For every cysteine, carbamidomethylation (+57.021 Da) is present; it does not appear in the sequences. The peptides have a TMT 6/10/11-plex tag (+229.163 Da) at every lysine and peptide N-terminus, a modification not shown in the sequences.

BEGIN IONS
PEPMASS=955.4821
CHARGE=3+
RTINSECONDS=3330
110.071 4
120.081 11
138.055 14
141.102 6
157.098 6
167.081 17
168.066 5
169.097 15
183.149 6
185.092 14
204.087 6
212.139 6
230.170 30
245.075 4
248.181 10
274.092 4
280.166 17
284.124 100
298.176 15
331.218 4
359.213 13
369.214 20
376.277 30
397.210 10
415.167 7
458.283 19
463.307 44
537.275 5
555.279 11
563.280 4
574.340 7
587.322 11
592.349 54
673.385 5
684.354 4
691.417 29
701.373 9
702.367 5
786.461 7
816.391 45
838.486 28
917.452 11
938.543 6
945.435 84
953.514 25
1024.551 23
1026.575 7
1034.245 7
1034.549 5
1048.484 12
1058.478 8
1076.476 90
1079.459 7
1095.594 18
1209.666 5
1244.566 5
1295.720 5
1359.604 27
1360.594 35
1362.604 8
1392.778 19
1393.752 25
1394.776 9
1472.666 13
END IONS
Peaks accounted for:
| m/z | ion |
|---|---|
| 376.277 | y1 +K |
| 463.307 | y2 +S |
| 592.349 | y3 +E |
| 691.417 | y4 +V |
| 838.486 | y5 +F |
| 953.514 | y6 +D |
| 1024.551 | y7 +A |
| 1095.594 | y8 +A |
| 1295.720 | y10 +SL |
| 1392.778 | y11 +P |
| 359.213 | b1 +E |
| 458.283 | b2 +V |
| 587.322 | b3 +E |
| 701.373 | b4 +N |
| 816.391 | b5 +D |
| 945.435 | b6 +E |
| 1076.476 | b7 +M |
| 1244.566 | b9 +PA |
| 1359.604 | b10 +D |
| 1472.666 | b11 +L |
| 574.340 | y3-H2O |
| 1058.478 | b7-H2O |
| 331.218 | a1 |
| 1048.484 | a7 |
| 141.102 | internal PA-CO |
| 157.098 | internal PS-CO |
| 167.081 | internal PS-H2O |
| 169.097 | internal PA |
| 185.092 | internal PS |
| 245.075 | internal DE |
| 280.166 | internal LPS-H2O |
| 284.124 | internal PAD |
| 298.176 | internal LPS |
| 369.214 | internal PSLA |
| 397.210 | internal PADL |
| 415.167 | internal MPAD |
| 555.279 | internal PSLAAD |
| 120.081 | Imm-F |
| 230.170 | cleaved tag |
Ranked matches:
1. EVENDEMPADLPSLAADFVESK [very strong, 99%]
Mods: only the fixed ones; Observed mass: 2863.424 Da; Cleavage: one end was not made by the enzyme; Order taken from the database: P8-A9, S13-L14

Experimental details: The analysed material came from Homo sapiens. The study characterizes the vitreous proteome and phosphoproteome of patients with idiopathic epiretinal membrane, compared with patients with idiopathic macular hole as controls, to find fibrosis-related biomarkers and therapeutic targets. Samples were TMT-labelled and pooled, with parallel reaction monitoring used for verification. The proteins had been digested by trypsin. Acquisition details: instrument Orbitrap Exploris 480, fragmentation HCD.